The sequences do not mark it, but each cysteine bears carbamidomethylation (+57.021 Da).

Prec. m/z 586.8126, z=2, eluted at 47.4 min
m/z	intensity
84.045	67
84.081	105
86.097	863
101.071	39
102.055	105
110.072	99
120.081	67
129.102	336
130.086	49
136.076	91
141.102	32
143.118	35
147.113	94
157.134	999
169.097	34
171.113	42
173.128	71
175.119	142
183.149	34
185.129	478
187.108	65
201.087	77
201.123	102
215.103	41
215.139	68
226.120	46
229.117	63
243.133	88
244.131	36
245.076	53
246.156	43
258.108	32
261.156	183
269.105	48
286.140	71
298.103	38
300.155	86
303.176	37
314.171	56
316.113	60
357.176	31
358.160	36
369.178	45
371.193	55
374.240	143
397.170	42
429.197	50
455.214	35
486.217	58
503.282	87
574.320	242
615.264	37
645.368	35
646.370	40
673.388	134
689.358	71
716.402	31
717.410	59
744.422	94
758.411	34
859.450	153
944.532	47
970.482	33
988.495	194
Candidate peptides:
1. ALEDAVAELNK - 50%
2. ALEDAVAEINK - 50%
Neutral mass: 1171.611 Da
Peak assignments under the best match:
157.134	a2
86.097	L/I immonium
185.129	b2
129.102	y1-18
574.320	y5
988.495	y9
261.156	y2
859.450	y8
374.240	y3
673.388	y6
102.055	E immonium
84.081	K-17 immonium
744.422	y7
147.113	y1
243.133	internal LE
503.282	y4
300.155	internal VAE
201.087	internal AE
286.140	internal DAV
215.139	internal LE-28
84.045	E-18 immonium
316.113	internal EDA
314.171	b3
371.193	internal AVAE
245.076	internal ED
429.197	b4
130.086	y1-17
171.113	internal AV
298.103	internal EDA-18
358.160	internal LED
244.131	y2-17
143.118	internal AV-28
970.482	y9-18
357.176	internal ELN

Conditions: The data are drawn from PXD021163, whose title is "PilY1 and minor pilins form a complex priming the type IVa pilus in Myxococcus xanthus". Source organism: Myxococcus xanthus DK 1622. Sample conditions: strain: DK1622 derivative. Cleaved with trypsin. These spectra were measured on Q Exactive.